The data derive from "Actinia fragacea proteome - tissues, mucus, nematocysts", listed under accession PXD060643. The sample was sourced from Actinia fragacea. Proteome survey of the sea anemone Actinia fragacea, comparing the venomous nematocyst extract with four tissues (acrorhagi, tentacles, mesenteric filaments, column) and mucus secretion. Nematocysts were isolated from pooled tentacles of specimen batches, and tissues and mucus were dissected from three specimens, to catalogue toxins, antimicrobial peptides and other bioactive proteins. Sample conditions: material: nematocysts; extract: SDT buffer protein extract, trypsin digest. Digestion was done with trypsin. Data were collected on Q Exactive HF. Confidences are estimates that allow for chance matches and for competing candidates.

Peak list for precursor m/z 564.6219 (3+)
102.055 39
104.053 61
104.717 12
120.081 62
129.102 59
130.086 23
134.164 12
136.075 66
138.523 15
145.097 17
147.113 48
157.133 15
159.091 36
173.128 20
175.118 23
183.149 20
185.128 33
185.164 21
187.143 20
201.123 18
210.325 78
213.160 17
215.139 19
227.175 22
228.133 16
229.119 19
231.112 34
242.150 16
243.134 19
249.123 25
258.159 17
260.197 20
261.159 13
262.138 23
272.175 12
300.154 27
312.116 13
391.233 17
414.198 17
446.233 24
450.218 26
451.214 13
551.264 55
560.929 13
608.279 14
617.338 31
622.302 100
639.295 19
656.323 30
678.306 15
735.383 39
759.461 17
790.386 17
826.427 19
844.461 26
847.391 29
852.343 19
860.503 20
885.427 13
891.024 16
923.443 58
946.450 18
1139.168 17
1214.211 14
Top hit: IEGINELGMLATSTDK [very strong]
Precursor mass error: -0.5 ppm
Share of listed intensity explained: 40%
Backbone bonds with an ion: 11 of 15
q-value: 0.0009
Precursor neutral mass: 1690.844 Da
Ions assigned:
  102.055 imm E
  104.053 imm M
  129.102 y1-H2O
  130.086 y1-NH3
  147.113 y1
  215.139 a2
  243.134 b2
  262.138 y2
  300.154 b3
  414.198 int. EGIN
  450.218 y4
  551.264 y5
  622.302 y6
  639.295 b6-NH3
  656.323 b6
  735.383 y7
  826.427 b8
  923.443 y9